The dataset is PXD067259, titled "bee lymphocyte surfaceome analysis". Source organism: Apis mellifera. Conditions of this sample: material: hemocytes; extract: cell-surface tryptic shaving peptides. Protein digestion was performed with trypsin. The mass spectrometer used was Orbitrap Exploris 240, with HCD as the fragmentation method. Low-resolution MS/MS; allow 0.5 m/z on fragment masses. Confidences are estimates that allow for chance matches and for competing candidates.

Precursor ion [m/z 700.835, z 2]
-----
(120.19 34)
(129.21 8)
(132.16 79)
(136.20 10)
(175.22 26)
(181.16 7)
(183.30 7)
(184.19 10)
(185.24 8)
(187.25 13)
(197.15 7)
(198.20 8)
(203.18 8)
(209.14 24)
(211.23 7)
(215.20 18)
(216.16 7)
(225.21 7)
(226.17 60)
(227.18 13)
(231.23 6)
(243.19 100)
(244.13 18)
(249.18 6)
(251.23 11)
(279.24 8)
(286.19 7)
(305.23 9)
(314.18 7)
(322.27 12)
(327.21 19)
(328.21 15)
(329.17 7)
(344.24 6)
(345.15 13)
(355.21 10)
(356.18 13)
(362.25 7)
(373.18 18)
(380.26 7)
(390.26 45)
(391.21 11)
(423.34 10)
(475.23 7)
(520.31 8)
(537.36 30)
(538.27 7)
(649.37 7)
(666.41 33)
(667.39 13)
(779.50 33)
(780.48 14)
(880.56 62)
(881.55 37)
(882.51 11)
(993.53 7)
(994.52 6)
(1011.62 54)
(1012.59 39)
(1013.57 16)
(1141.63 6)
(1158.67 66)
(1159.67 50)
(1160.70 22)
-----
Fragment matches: 175.22: y1 +R; 322.27: y2 +F; 423.34: y3 +T; 537.36: y4 +N; 666.41: y5 +E; 779.50: y6 +I; 880.56: y7 +T; 1011.62: y8 +M; 1158.67: y9 +F; 243.19: b2 +NQ; 390.26: b3 +F; 305.23: y2-NH3; 520.31: y4-NH3; 649.37: y5-NH3; 993.53: y8-H2O; 1141.63: y9-NH3; 225.21: b2-H2O; 226.17: b2-NH3; 373.18: b3-NH3; 215.20: a2; 362.25: a3; 120.19: Imm-F; 391.21: b3+i; 538.27: y4+i; 667.39: y5+i; 780.48: y6+i; 881.55: y7+i; 1012.59: y8+i; 1159.67: y9+i
Top hit: NQFMTIENTFR, 99%
Theoretical neutral mass: 1399.6554 Da | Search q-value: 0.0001 | Protein: Pentatricopeptide repeat-containing protein 2, mitochondrial (LOC552071, A0A7M7GLW3) | Residues: 53-63 | Precursor neutral mass: 1399.655 Da